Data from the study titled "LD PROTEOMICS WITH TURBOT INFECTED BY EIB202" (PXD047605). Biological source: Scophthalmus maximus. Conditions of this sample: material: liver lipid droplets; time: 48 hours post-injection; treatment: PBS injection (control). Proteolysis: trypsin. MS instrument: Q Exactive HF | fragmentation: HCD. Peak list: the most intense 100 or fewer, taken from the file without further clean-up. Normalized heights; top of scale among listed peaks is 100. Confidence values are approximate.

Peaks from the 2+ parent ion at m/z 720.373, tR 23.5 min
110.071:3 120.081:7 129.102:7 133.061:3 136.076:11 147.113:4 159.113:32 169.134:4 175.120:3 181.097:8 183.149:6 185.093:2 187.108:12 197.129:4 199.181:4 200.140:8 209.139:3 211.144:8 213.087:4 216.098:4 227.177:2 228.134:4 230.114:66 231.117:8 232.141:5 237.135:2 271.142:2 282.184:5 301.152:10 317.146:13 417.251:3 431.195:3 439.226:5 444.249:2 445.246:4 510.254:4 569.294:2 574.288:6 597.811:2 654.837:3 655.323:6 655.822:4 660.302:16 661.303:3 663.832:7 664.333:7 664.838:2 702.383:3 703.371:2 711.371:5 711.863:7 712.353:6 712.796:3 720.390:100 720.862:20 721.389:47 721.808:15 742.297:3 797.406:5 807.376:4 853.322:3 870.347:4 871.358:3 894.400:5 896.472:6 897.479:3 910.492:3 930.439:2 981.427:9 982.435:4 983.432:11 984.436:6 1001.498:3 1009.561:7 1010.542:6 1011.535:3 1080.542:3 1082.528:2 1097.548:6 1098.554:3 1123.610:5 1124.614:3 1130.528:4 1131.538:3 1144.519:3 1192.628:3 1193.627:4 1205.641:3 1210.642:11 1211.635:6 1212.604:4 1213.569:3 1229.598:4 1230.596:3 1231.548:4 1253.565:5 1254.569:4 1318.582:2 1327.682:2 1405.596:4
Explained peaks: 133.061 y1, 230.114 y2, 317.146 y3, 431.195 y4, 1001.498 y9, 1130.528 y10, 1229.598 y11, 663.832 y12++, 211.144 b2, 797.406 b7, 910.492 b8, 1009.561 b9, 1123.610 b10, 1210.642 b11, 213.087 y2-NH3, 654.837 y12-H2O++, 655.323 y12-NH3++, 1192.628 b11-H2O, 1193.627 b11-NH3, 183.149 a2, 711.371 parent-H2O++, 711.863 parent-NH3++, 301.152 internal VNS, 569.294 internal PVEDK, 231.117 y2 M+1, 655.822 y12-NH3++ M+1, 664.333 y12++ M+1, 664.838 y12++ M+2, 1124.614 b10 M+1, 1131.538 y10 M+1, 1211.635 b11 M+1, 1230.596 y11 M+1
Match: IPVEDKDLVNSPN, probability 99%
Modifications: none | Molecular formula: C62H102N16O23 | Theoretical neutral mass: 1438.7304 Da | Share of listed intensity explained: 31% | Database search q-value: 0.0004 | Peptide ends: one end was not made by the enzyme